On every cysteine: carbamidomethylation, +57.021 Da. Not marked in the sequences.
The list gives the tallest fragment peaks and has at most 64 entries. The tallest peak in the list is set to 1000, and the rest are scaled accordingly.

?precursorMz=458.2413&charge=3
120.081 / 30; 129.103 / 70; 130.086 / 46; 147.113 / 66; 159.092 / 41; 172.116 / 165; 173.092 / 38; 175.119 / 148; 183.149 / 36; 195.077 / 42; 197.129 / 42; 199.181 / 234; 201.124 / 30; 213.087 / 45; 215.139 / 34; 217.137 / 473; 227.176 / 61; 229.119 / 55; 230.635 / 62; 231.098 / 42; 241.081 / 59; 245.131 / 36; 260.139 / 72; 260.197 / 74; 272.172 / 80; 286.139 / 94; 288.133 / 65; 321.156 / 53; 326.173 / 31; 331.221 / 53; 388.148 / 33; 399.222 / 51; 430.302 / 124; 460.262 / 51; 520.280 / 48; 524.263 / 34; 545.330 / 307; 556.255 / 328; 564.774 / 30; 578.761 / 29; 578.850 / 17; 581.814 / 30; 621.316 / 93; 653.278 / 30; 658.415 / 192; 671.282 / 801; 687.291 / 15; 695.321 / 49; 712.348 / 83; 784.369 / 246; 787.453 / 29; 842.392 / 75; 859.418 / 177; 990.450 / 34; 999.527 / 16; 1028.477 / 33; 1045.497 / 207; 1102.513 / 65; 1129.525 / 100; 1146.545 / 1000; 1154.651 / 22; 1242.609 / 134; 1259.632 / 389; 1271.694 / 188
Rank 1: LLTWFHDERR - very strong, 99%
Modified residues: none | Precursor mass error: -2.0 ppm | Share of listed intensity explained: 44% | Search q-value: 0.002 | Protein match: Aurora kinase (LOC113499204, A0A7E5W4E2) | Residues: 94-103 | Precursor neutral mass: 1371.702 Da | Stretches of unproven order: H6-D7
Explained peaks: 1146.545 y8, 1259.632 y9, 199.181 a2, 1045.497 y7, 859.418 y6, 175.119 y1, 1242.609 y9-NH3, 1129.525 y8-NH3, 621.316 y9-H2O++, 712.348 y5, 842.392 y6-NH3, 260.139 int(TW-CO), 288.133 int(TW), 230.635 y3++, 227.176 b2, 331.221 y2, 460.262 y3, 695.321 y5-NH3, 197.129 int(LT-H2O), 159.092 imm(W), 215.139 int(LT), 1028.477 y7-NH3, 564.774 y8-H2O++, 120.081 imm(F)

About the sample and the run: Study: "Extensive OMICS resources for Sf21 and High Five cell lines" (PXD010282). The study's record names Spodoptera frugiperda and Trichoplusia ni. Experimental condition: strain: High Five; material: cells; extract: tryptic peptides, high pH reversed-phase prefractionated; method: MaxQuant Andromeda peak list, HCD FTMS. Proteins were cut into peptides with trypsin. Fragment peaks have been charge-reduced to 1+ wherever their charge could be determined.